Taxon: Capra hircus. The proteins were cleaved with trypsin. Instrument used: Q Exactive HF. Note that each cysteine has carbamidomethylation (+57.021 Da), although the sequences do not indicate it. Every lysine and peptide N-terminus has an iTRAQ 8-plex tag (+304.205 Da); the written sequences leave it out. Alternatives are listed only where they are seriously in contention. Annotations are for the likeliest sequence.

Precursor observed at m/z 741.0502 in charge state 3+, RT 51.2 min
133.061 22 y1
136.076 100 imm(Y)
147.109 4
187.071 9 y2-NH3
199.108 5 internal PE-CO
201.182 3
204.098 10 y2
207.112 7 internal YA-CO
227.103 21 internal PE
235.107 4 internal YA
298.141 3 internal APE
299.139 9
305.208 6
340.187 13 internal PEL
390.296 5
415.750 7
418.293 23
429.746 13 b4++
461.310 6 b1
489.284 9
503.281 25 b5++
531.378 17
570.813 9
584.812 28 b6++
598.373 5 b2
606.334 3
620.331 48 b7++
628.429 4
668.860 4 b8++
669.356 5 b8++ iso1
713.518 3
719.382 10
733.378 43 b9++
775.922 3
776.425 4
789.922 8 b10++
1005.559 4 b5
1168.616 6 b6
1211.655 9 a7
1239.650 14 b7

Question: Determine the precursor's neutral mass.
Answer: (m/z − 1.00728) × 3 = 2220.129 Da.

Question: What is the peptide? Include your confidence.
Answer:
1. RHPYFYAPELLYYAN [99%]

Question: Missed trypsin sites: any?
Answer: Yes: after R1 (1 in all).

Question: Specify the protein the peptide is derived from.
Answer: Albumin (ALB, P02769, Bos taurus), residues 168 to 182 (other genes whose proteins hold it: 3).

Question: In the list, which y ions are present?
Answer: y1 and y2.

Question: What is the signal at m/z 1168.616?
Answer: m/z: 1168.616 | Ion: b6 | Description: the first 6 residues (RHPYFY), charge 1+